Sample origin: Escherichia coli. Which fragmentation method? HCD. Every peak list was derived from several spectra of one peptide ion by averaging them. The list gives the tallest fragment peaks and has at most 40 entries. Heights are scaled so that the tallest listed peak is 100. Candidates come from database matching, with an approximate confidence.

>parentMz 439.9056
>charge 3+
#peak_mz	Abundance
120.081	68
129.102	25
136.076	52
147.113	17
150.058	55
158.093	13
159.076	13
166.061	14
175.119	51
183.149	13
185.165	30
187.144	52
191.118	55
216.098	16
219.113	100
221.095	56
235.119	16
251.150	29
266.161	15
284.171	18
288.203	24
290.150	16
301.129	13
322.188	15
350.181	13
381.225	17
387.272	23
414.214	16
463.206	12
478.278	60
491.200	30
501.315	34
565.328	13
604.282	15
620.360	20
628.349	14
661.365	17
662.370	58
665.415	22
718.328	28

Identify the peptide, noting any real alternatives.
E[Glu->pyro-Glu]GGQHLNVNVLR
ID confidence: 99%

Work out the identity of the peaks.
175.119: y1, 288.203: y2, 387.272: y3, 501.315: y4, 491.200: b5, 604.282: b6, 718.328: b7, 158.093: y1-NH3, 463.206: a5

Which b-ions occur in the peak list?
b5, b6 and b7.

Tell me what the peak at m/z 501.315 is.
m/z 501.315 is assigned as y4, that is, the last 4 residues (NVLR), charge 1+.